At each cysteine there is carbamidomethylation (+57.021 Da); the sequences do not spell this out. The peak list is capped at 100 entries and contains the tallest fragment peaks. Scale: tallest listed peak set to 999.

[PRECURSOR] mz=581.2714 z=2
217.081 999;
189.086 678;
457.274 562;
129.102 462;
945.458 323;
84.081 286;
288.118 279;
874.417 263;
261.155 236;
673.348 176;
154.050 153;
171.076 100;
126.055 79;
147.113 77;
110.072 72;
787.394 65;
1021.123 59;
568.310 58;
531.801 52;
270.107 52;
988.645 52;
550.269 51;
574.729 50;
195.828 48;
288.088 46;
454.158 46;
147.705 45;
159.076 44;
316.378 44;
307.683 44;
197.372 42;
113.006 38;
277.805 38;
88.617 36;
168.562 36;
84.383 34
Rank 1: SEASNSEPVNK (very strong, 99%)
Chemical formula: C46H76N14O21; Calculated mass: 1160.5309 Da; Precursor error: -2.3 ppm; Matched intensity: 80%; Protein match: Cell growth-regulating nucleolar protein (LYAR, Q9NX58); Protein positions: 138-148; Protein's organism: Homo sapiens; Order not shown by the fragments: S1-E2, S6-E7, P8-V9
Annotation: 84.081 immonium K-NH3; 129.102 y1-H2O; 147.113 y1; 159.076 AS internal; 189.086 a2; 217.081 b2; 261.155 y2; 270.107 b3-H2O; 288.118 b3; 457.274 y4; 568.310 y5-H2O; 673.348 y6; 787.394 y7; 874.417 y8; 945.458 y9

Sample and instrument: Sample origin: Homo sapiens. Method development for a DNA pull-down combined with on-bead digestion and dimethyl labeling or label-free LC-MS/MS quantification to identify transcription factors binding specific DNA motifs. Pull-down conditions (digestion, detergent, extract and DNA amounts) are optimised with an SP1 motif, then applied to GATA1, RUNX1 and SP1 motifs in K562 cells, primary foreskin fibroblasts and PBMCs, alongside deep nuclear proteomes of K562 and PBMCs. Conditions of this sample: strain: K562; treatment: none (nuclear proteome); extract: nuclear extract, FASP digest; method: label-free, UPS2 spike-in. Fragmentation | HCD.